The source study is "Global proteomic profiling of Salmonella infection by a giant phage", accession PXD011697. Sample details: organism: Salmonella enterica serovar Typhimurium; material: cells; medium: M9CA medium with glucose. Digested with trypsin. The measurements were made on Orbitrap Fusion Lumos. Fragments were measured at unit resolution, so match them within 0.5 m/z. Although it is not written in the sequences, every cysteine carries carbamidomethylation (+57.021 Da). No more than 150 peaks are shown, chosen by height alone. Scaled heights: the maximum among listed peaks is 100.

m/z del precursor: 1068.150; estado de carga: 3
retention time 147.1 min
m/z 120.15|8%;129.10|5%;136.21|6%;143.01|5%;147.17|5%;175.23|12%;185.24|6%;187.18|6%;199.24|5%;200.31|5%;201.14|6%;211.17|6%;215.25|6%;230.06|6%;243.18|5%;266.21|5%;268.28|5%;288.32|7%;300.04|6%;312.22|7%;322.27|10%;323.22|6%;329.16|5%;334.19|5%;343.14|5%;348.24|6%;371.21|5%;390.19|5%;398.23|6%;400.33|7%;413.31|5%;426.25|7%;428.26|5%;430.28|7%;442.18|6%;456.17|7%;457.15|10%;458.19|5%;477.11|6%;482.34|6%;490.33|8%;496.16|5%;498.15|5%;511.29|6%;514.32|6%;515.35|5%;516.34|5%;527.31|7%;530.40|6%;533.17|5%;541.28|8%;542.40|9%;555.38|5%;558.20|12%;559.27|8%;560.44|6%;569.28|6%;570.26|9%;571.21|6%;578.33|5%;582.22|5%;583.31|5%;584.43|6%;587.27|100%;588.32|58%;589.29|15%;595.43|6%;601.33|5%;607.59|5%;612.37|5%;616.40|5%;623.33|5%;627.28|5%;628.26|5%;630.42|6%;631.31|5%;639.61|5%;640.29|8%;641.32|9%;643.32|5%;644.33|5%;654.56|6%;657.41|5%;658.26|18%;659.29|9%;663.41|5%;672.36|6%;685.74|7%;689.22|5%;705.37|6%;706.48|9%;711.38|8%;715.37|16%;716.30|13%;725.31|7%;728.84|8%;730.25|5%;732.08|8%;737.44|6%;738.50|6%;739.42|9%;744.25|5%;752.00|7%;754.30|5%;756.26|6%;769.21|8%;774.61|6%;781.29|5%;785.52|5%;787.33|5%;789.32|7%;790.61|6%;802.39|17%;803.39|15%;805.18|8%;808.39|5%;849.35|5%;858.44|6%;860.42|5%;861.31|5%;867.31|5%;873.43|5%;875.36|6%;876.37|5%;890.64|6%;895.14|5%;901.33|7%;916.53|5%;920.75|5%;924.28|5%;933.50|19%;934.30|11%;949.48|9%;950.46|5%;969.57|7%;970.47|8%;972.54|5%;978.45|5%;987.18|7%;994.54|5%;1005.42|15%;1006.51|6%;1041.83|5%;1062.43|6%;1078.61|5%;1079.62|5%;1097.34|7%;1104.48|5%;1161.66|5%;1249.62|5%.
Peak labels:
120.15  immonium F
175.23  y(1)
322.27  y(2)
490.33  y(4)
541.28  b(5)-H2O
570.26  y(5)-NH3
587.27  y(5)
641.32  y(6)-NH3 or b(6)-NH3
658.26  b(6) or y(6)
715.37  y(7)
787.33  b(7)-H2O
802.39  y(8)
805.18  b(7) or b(15)++
933.50  y(9)
934.30  y(9) iso1
1005.42  b(9)
1006.51  b(9) iso1
Best candidate: ESLNDVM(ox)AELGM(ox)TEGFDVGLEMSGAPPAFR
Confidence: moderate, 70%
Next best: ESLNDVM(ox)AELGMTEGFDVGLEM(ox)SGAPPAFR (very weak, 25%)
Same sequence; the site is what is uncertain.